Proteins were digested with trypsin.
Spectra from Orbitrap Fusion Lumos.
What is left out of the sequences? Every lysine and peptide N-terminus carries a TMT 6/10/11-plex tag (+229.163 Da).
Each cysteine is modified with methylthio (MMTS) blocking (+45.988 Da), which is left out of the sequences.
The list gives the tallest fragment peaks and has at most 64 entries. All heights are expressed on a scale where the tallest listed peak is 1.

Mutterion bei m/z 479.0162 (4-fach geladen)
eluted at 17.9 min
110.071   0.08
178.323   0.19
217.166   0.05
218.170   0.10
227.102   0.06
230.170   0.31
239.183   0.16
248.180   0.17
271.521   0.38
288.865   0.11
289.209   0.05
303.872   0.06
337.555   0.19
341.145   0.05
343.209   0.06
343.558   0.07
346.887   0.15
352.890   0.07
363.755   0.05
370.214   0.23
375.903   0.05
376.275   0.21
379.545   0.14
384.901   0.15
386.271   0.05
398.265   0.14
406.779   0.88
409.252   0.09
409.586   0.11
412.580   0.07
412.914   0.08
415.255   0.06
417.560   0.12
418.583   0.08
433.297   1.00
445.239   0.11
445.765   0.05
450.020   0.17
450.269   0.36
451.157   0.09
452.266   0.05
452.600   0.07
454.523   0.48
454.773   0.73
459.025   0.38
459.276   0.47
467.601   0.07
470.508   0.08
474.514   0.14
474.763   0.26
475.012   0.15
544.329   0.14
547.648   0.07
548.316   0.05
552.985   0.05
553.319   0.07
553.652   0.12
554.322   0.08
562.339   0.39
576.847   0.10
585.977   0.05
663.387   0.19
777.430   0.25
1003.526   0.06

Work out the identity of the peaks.
376.275 = y1 +K, 433.297 = y2 +G, 562.339 = y3 +E, 663.387 = y4 +T, 777.430 = y5 +N, 1003.526 = y7 +PE, 386.271 = b1 +R, 379.545 = b5+++, 417.560 = b6+++ +N, 544.329 = y3-H2O, 363.755 = b2-NH3++, 406.779 = b3-H3PO4++, 576.847 = b6-H3PO4++, 454.523 = prec-H3PO4++++, 474.514 = prec-H2O++++, 474.763 = prec-NH3++++, 227.102 = int(PE), 341.145 = int(PEN), 230.170 = cleaved tag, 454.773 = prec-H3PO4++++ isotope, 475.012 = prec-NH3++++ isotope

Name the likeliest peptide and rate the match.
RKS(ph)PENTEGK (confidence 99%)

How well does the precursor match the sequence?
The calculated m/z is 479.0170, so the error is -1.6 ppm.

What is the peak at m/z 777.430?
m/z 777.430 is due to y5, that is, the last 5 residues (NTEGK), charge 1+.

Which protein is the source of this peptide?
High mobility group nucleosome-binding domain-containing protein 3 (Hmgn3, Q9DCB1), residues 4 to 13.

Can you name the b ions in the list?
b1, b5 and b6.